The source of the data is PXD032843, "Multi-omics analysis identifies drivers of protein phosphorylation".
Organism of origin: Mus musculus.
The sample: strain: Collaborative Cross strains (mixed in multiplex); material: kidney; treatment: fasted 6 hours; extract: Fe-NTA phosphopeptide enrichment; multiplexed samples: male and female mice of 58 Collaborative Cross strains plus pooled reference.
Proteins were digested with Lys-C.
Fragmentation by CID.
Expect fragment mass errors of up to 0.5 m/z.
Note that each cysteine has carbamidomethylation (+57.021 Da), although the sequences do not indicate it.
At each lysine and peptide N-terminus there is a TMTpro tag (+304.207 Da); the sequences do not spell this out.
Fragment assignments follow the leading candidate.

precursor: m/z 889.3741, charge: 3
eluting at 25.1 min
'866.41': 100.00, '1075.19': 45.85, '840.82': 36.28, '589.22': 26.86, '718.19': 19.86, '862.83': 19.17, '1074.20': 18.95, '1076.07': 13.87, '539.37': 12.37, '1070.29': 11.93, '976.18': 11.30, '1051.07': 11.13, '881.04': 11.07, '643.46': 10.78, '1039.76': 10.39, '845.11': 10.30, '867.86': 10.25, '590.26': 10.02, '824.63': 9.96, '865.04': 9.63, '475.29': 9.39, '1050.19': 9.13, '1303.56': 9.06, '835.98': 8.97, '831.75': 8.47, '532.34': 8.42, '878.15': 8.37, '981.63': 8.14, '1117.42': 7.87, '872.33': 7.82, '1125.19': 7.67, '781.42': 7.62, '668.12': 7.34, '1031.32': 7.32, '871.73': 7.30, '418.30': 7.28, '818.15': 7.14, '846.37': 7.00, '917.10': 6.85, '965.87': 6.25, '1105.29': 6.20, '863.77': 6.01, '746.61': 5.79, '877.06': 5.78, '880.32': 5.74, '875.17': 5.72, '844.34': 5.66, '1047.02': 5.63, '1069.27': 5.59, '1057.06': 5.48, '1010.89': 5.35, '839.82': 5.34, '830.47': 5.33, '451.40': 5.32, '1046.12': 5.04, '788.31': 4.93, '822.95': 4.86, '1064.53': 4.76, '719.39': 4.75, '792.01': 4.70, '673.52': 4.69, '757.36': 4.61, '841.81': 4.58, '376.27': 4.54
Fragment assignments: b1 = 376.27 | y4 = 418.30 | y5 = 475.29 | y6 = 532.34 | y7 = 589.22 | y7 iso1 = 590.26 | b4 = 643.46 | y8 = 718.19 | b6 = 757.36 | b12++ = 781.42 | b7 = 844.34 | y16-H3PO4++ = 862.83 | b15-H2O++ = 965.87 | y10 = 976.18 | b16++ = 1039.76 | y11 = 1105.29 | y21++ = 1117.42 | b10 = 1303.56
Leading candidate: AGPLGGSS[Phospho]YEEEEEEEGGGGGER (likely); else AGPLGGS[Phospho]SYEEEEEEEGGGGGER (long shot); else AGPLGGSSY[Phospho]EEEEEEEGGGGGER (long shot)
Positional isomers that this scan does not fully resolve.
Source protein: Nectin-1 (Nectin1, Q9JKF6); Position in protein: 427-449; Organism: Mus musculus